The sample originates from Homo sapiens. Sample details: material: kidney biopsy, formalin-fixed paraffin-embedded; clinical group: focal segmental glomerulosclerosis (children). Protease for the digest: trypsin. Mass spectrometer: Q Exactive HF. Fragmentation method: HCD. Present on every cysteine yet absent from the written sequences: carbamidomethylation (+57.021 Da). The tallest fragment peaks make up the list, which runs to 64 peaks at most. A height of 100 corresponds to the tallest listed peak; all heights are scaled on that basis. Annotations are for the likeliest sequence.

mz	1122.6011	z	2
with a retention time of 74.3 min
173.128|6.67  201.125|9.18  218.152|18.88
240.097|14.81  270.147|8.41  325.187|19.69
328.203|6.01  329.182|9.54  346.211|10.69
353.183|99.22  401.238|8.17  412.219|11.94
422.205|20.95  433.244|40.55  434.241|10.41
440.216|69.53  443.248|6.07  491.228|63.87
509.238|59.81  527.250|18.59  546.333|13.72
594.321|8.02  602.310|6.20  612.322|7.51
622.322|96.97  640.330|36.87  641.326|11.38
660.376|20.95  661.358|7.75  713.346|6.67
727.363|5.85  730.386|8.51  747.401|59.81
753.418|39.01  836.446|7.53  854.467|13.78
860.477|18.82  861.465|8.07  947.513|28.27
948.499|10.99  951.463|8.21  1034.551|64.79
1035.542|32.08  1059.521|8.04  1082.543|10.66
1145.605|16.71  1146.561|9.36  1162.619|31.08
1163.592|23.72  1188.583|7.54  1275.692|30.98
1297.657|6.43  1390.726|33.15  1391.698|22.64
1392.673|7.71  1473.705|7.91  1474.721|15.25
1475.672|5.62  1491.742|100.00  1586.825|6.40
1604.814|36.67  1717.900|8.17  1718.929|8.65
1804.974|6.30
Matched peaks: 218.152 = y2 | 346.211 = y3 | 433.244 = y4 | 546.333 = y5 | 660.376 = y6 | 747.401 = y7 | 860.477 = y8 | 947.513 = y9 | 1034.551 = y10 | 1162.619 = y11 | 1275.692 = y12 | 1390.726 = y13 | 1491.742 = y14 | 1717.900 = y16 | 1804.974 = y17 | 240.097 = b2 | 353.183 = b3 | 440.216 = b4 | 527.250 = b5 | 640.330 = b6 | 753.418 = b7 | 854.467 = b8 | 1297.657 = b12 | 201.125 = y2-NH3 | 329.182 = y3-NH3 | 730.386 = y7-NH3 | 1474.721 = y14-NH3 | 1586.825 = y15-H2O | 422.205 = b4-H2O | 509.238 = b5-H2O | 622.322 = b6-H2O | 836.446 = b8-H2O | 951.463 = b9-H2O | 325.187 = a3 | 412.219 = a4 | 401.238 = internal LSSL
Suggested sequence: [Gln->pyro-Glu]-QQLSSLITDLQSSISNLSQAK, near certain
Elemental formula: C95H162N26O36; Theoretical neutral mass: 2243.1645 Da; Share of listed intensity explained: 74%; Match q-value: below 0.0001